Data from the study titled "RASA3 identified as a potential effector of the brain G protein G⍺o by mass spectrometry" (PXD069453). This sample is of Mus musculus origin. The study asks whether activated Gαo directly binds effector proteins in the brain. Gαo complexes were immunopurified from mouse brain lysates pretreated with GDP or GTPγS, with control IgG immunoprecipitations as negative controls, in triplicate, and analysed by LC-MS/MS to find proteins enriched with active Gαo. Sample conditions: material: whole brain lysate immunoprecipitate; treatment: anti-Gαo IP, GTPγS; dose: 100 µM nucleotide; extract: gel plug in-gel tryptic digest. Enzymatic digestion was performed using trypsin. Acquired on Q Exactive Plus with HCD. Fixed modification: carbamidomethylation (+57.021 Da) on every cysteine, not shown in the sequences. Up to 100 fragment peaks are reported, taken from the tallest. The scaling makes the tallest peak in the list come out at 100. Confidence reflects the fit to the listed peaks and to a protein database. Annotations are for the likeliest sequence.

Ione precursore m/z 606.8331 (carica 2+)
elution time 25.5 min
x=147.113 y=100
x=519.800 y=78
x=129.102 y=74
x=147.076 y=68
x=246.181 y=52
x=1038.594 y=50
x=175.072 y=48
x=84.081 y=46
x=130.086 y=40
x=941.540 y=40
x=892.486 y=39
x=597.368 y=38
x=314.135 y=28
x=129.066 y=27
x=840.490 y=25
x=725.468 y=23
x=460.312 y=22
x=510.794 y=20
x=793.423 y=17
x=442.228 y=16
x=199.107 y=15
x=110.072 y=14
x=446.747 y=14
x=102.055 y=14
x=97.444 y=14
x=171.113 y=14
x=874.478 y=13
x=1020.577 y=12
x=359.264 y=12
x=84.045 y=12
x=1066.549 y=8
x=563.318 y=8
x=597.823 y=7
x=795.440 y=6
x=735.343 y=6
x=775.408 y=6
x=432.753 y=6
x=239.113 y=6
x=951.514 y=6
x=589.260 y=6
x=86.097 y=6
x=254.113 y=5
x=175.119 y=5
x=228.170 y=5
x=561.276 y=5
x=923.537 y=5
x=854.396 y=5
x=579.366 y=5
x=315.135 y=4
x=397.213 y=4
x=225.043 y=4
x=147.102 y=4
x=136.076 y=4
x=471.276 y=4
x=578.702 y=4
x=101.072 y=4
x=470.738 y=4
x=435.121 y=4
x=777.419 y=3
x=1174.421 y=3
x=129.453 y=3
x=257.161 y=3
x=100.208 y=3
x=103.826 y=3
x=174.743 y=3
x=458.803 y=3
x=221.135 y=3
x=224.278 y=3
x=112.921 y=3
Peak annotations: {"y1 +K": 147.113, "y2 +V": 246.181, "y3 +L": 359.264, "y4 +T": 460.312, "y5 +H": 597.368, "y6 +K": 725.468, "y7 +D": 840.490, "y8 +T": 941.540, "y8++": 471.276, "y9 +P": 1038.594, "y9++": 519.800, "y10++ +S": 563.318, "b2 +SS": 175.072, "b8": 854.396, "b10 +LV": 1066.549, "y1-H2O": 129.102, "y1-NH3": 130.086, "y2-H2O": 228.170, "y5-H2O": 579.366, "y8-H2O": 923.537, "y9-H2O": 1020.577, "y9-H2O++": 510.794, "b3-H2O": 254.113, "b7-H2O": 735.343, "a2": 147.076, "precursor-H2O++": 597.823, "int(PT-CO)": 171.113, "int(PT)": 199.107, "int(HT)": 239.113, "int(PTD)": 314.135, "int(PTDK)": 442.228, "imm. K-NH3": 84.081, "imm. L/I": 86.097, "imm. H": 110.072}
Best match: SSPTDKHTLVK
ID confidence: near certain
Modifications: none | Monoisotopic mass: 1211.6510 Da | Error: +0.5 ppm | Residues the ladder does not order: none